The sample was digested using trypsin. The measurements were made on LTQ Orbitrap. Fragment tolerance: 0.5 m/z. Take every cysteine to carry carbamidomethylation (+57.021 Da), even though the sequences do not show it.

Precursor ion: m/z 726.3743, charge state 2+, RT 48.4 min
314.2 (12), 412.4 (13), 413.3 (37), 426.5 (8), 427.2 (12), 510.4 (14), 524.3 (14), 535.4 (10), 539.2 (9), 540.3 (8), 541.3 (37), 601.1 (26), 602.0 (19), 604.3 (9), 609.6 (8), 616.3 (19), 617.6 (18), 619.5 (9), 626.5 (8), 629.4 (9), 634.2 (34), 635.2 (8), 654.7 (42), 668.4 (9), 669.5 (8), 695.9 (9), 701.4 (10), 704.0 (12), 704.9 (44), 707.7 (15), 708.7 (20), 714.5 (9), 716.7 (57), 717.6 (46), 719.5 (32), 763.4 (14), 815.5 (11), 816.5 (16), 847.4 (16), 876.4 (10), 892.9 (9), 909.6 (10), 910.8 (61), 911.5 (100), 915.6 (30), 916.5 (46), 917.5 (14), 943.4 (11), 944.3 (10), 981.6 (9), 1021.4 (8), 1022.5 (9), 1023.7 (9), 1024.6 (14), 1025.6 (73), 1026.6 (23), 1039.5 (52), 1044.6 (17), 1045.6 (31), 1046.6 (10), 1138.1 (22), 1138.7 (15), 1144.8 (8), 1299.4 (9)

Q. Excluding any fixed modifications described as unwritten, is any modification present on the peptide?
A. Yes. On the peptide: a heavy SILAC label on K13.

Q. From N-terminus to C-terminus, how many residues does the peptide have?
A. 13 residues in total.

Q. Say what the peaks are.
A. 314.2 -> b3, 413.3 -> y3, 427.2 -> b4, 524.3 -> b5-NH3 or y4-NH3, 541.3 -> y4 or b5, 634.2 -> y11++, 911.5 -> y8, 1021.4 -> b10-H2O, 1022.5 -> b10-NH3, 1025.6 -> y9, 1026.6 -> y9 iso1, 1039.5 -> b10, 1138.7 -> y10

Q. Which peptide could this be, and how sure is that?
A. AIEINPDSAQPYK(+6.02) (secure)

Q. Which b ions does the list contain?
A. b3, b4 and b10.